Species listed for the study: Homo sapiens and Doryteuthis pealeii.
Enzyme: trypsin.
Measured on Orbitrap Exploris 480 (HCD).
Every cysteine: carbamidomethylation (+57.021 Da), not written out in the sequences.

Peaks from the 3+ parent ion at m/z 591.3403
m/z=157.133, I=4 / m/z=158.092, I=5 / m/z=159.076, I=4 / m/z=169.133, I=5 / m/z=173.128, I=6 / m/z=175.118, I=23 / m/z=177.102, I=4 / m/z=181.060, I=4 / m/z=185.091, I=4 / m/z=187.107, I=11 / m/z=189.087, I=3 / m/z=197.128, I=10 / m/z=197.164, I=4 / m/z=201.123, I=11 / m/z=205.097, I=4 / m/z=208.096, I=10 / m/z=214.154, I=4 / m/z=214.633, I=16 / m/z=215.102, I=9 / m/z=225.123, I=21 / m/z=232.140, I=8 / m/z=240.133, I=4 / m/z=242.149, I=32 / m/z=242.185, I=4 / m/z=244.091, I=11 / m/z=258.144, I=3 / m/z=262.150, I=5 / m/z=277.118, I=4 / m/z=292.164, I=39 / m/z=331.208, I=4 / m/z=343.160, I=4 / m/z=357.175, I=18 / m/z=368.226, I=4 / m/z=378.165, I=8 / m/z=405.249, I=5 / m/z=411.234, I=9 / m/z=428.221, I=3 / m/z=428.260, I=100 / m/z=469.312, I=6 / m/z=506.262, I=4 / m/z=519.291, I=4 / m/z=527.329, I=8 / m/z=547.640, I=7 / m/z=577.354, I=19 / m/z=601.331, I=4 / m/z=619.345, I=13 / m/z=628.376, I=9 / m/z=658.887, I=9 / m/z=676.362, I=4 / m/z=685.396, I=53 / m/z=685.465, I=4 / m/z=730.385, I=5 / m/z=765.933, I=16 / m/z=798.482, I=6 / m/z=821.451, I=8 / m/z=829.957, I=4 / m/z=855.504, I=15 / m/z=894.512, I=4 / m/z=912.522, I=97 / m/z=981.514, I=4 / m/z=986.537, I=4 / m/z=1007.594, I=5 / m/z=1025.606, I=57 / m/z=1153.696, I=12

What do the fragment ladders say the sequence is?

With a charge of 3+, the precursor at m/z 591.3403 amounts to 1770.999 Da as a neutral molecule.

Start at 19.018 (water plus a proton) and follow the y series from the C-terminus:
y1 175.118: +156.100 = R
y2 232.140: +57.022 = G
y3 331.208: +99.068 = V
y4 428.260: +97.052 = P
y5 527.329: +99.069 = V
y6 628.376: +101.047 = T
y7 685.396: +57.020 = G
y8 798.482: +113.086 = L/I
y9 855.504: +57.022 = G
y10 912.522: +57.018 = G
y11 1025.606: +113.084 = L/I
y12 1153.696: +128.090 = K
The last y ion falls 618.31 short of MH+, which corresponds to a stretch of undetermined residues

b series, N-terminal end first, starting from the mass of a proton (1.007):
b2 242.149: +241.142 = a mass that would fit L/I + Q
b3 357.175: +115.026 = D

Given the precursor mass, the b ion at 357.175 and the y ion at 1153.696 break bonds that are 262.14 apart: a mass that would fit V + Y

From these steps alone: [gap 241.142]D[gap 262.14]KLGGLGTVPVGR. Mass does not tell L from I, so L stands for either.

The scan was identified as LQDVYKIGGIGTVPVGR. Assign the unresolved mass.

Gap 241.142 -> LQ (241.143)
Gap 262.14 -> VY (262.132)
Total: 1770.999 Da calculated, 1770.999 Da from the precursor.

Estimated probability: 99%
Peak annotations:
y1-NH3	158.092
int. GT	159.076
int. VP-CO	169.133
int. TV-CO	173.128
y1	175.118
int. DV-CO	187.107
int. VP	197.128
int. TV	201.123
a2	214.154
y4 2+	214.633
int. DV	215.102
b2-NH3	225.123
y2	232.140
int. GTV-H2O	240.133
b2	242.149
int. KI	242.185
int. QD	244.091
int. GTV	258.144
int. YK	292.164
y3	331.208
int. QDV	343.160
b3	357.175
int. DVY	378.165
int. YKI	405.249
y4-NH3	411.234
y4	428.260
int. DVYK	506.262
y5	527.329
y12 2+	577.354
y6	628.376
y13 2+	658.887
y7	685.396
y15 2+	765.933
y8	798.482
y16-NH3 2+	821.451
y16 2+	829.957
y9	855.504
y10-H2O	894.512
y10	912.522
y11-H2O	1007.594
y11	1025.606
y12	1153.696